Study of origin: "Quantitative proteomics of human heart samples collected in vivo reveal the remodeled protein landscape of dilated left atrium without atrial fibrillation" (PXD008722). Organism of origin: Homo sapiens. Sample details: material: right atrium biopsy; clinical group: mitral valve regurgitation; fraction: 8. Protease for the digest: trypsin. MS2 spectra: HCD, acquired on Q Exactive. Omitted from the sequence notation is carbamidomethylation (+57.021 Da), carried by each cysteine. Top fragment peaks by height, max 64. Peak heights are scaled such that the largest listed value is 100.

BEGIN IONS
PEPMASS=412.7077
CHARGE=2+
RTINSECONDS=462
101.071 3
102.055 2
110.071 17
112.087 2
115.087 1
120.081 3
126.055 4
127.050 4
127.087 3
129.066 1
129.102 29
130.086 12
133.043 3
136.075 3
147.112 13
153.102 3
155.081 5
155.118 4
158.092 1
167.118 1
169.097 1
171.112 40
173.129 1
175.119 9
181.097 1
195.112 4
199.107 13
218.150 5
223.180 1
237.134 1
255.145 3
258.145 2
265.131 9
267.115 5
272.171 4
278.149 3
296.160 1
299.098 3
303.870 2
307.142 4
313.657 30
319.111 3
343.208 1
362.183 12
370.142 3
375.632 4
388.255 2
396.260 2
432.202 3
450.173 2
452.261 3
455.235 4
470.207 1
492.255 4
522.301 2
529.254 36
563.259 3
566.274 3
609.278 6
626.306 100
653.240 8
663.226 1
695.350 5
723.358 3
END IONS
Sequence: TPPPCPR (0.99)
Modifications: only the fixed ones; Monoisotopic mass: 823.4011 Da; Explained intensity: 60%; Backbone bonds with an ion: 6 of 6; From protein: Immunoglobulin heavy constant gamma 3 (IGHG3, P01860); Protein's organism: Homo sapiens; Neutral mass: 823.401 Da; Order not fixed by the main ion series: none
Peak labels:
y5	626.31
a2	171.11
y4	529.25
y5++	313.66
b2	199.11
y6++	362.18
y1	175.12
y4++	265.13
y5-NH3	609.28
y2	272.17
internal PP	195.11
y3	432.20
imm(C(cam))	133.04
y2-NH3	255.15
y6	723.36
b3-H2O	278.15
imm(R-NH3)	112.09
b2-H2O	181.10
y1-NH3	158.09
internal PP-CO	167.12
b3	296.16